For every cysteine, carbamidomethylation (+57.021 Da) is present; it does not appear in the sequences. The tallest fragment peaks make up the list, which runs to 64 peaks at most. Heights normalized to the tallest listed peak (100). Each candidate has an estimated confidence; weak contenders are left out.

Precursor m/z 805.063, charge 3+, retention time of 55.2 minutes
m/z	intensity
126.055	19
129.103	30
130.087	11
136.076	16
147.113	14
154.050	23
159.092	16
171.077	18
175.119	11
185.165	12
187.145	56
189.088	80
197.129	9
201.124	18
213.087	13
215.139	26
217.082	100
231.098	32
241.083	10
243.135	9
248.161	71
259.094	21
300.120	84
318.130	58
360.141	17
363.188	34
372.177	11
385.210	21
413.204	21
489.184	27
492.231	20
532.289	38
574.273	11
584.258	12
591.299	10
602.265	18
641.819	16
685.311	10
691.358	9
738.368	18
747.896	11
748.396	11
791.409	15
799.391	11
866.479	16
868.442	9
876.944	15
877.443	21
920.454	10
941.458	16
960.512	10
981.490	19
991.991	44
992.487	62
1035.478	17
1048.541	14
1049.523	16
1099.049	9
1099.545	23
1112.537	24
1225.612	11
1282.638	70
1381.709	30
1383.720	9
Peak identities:
y1-H2O: 129.103
y1-NH3: 130.087
y1: 147.113
internal TI-CO: 187.145
a2: 189.088
internal TI-H2O: 197.129
internal ET-H2O: 213.087
internal TI: 215.139
b2: 217.082
internal ET: 231.098
internal EE-H2O: 241.083
internal EL: 243.135
y2: 248.161
internal EE: 259.094
b3-H2O: 300.120
b3: 318.130
internal TEE: 360.141
y3: 363.188
internal EEL: 372.177
b4-H2O: 413.204
internal TEEE: 489.184
y4: 492.231
y5-NH3: 574.273
y5: 591.299
y11++: 641.819
y12++: 691.358
y6: 738.368
y13++: 747.896
y13++ isotope: 748.396
parent-NH3+++: 799.391
y15++: 876.944
y15++ isotope: 877.443
y16++: 941.458
y8: 981.490
y17++: 991.991
y17++ isotope: 992.487
y18++: 1048.541
y19++: 1099.049
y19++ isotope: 1099.545
y9: 1112.537
y10: 1225.612
y11: 1282.638
y12: 1381.709
Top hit: SETITEEELVGLMN(+0.98)KFVEDTK
ID confidence: confident, 99%
Mods: deamidation on N14
Elemental formula: C104H169N23O40S
Calculated monoisotopic mass: 2412.1618 Da
Intensity explained: 78%
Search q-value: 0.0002
Protein: Carbonyl reductase [NADPH] 1 (CBR1, P16152)
Location: 160-180
Organism: Homo sapiens
Precursor neutral mass: 2412.167 Da
Order taken from the database: S1-E2, N14-K15

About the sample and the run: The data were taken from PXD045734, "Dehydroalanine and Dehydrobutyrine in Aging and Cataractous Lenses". Species: Homo sapiens. Sample conditions: material: lens fiber cells; extract: urea-insoluble fraction; lens region: outer nucleus. Protease: trypsin. Instrument used: Q Exactive. Fragmentation used: HCD.